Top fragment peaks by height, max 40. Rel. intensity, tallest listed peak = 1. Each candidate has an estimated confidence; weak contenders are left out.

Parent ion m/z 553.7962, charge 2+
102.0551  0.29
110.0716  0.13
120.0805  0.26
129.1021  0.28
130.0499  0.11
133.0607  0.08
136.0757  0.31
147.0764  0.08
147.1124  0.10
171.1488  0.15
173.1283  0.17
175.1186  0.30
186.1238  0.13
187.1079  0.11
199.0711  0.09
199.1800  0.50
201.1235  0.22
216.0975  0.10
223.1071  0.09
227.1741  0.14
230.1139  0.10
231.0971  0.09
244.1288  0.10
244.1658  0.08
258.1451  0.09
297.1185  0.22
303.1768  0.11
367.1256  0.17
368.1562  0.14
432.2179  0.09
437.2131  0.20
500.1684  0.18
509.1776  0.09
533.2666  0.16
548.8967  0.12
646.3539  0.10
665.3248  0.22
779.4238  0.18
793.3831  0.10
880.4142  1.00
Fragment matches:
- y1 +R, 175.1186
- y3 +FD, 437.2131
- y5 +LD, 665.3248
- y6 +Q, 793.3831
- y7 +S, 880.4142
- b2 +LI, 227.1741
- a2, 199.1800
- imm. F, 120.0805
Candidates, best first: {"LISQLDFDR": 0.99}
Chemical formula: C49H79N13O16; Error: +1.0 ppm; Explained intensity: 38%; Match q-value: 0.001; Protein: Uncharacterized protein (GXM18_17725, A0ABX6JAQ0); Residues: 77-85; Protein's organism: Blautia producta; Measured neutral mass: 1105.578 Da

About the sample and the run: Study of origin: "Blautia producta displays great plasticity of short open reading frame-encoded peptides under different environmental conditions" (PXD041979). Organism of origin: Blautia producta ATCC 27340 = DSM 2950. These conditions combined YCFA or BHI medium, different pH values and supplements (yeast extract, short-chain fatty acids or LPS). Full proteomes and low-molecular-weight fractions (after acidic or basic depletion of large proteins) were analysed by bottom-up proteomics, and two conditions were also analysed by top-down proteomics. The sample: strain: DSM 2950; genome: CP039126; material: cells; time: exponential phase; medium: YCFA; extract: low-molecular-weight fraction, basic depletion (ACN/TEAB). The sample was digested using trypsin. The fragmentation method was HCD.